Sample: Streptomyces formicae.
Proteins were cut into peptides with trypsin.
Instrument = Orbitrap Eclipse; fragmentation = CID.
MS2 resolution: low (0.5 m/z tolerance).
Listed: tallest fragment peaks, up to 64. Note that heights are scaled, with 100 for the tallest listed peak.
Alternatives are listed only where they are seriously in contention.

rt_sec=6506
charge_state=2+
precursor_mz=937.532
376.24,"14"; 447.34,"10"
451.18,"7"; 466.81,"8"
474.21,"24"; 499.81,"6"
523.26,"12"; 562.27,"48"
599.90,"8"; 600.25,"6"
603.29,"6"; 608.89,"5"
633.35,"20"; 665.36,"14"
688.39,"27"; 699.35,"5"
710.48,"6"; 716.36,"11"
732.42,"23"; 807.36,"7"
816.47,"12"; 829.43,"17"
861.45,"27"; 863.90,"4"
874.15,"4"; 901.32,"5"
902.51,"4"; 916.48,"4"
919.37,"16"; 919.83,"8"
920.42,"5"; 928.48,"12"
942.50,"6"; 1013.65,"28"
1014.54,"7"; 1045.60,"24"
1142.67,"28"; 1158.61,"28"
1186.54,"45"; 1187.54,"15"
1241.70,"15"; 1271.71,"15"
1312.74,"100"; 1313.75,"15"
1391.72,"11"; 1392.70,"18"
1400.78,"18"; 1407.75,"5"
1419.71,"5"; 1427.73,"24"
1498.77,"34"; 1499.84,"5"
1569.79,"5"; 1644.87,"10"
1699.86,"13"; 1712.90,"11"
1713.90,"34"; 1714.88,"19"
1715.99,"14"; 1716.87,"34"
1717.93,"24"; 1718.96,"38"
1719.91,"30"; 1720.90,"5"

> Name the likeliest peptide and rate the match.
(+304.21)-AADAVEALIIEGLER
Probability: 0.99

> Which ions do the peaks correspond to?
474.21: y4
603.29: y5
716.36: y6
829.43: y7
942.50: y8
1013.65: y9
1142.67: y10
1241.70: y11
1312.74: y12
1427.73: y13
1498.77: y14
376.24: b1
447.34: b2
562.27: b3
633.35: b4
732.42: b5
861.45: b6
1045.60: b8
1158.61: b9
1271.71: b10
1400.78: b11
1699.86: b14
699.35: y6-NH3
928.48: precursor-H2O(2+)
1014.54: y9 M+1
1313.75: y12 M+1
1499.84: y14 M+1